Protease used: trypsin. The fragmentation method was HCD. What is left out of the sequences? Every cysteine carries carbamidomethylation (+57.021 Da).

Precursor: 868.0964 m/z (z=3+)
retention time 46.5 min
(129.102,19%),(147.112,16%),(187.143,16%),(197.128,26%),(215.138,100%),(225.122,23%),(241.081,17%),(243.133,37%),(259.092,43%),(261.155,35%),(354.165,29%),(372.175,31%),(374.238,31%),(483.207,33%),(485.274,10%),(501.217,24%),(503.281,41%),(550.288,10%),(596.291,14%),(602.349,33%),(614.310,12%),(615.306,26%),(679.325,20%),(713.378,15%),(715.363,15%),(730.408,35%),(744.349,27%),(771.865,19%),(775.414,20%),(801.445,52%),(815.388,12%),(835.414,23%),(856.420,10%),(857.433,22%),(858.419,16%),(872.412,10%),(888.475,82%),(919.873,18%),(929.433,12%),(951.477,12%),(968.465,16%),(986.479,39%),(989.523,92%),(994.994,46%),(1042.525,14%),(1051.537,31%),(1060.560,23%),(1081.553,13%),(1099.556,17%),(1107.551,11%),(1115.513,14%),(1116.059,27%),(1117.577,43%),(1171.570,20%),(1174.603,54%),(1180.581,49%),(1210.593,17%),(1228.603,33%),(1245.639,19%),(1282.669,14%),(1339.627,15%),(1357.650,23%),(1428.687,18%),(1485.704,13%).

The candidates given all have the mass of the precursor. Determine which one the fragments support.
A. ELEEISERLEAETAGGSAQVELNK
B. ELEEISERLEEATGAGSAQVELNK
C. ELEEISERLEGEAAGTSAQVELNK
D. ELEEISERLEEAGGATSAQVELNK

ELEEISERLEEAGGATSAQVELNK (D). Matching b and y ions: 24 for A, 27 for B, 25 for C and 31 for D.

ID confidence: almost certain
Marked peaks:
129.102 y1-H2O
147.112 y1
215.138 a2
225.122 b2-H2O
241.081 internal EE-H2O
243.133 b2
259.092 internal EE
261.155 y2
354.165 b3-H2O
372.175 b3
374.238 y3
483.207 b4-H2O
485.274 y4-H2O
501.217 b4
503.281 y4
550.288 b9++
596.291 b5-H2O
602.349 y5
679.325 b11++
713.378 y6-NH3
730.408 y6
771.865 b14++
801.445 y7
888.475 y8
951.477 y18++
968.465 b8-H2O
986.479 b8
989.523 y9
994.994 y19++
1042.525 y20-H2O++
1051.537 y20++
1060.560 y10
1081.553 b9-H2O
1099.556 b9
1107.551 y21-NH3++
1116.059 y21++
1117.577 y11
1171.570 b22++
1174.603 y12
1180.581 y22++
1210.593 b10-H2O
1228.603 b10
1245.639 y13
1339.627 b11-H2O
1357.650 b11
1428.687 b12
1485.704 b13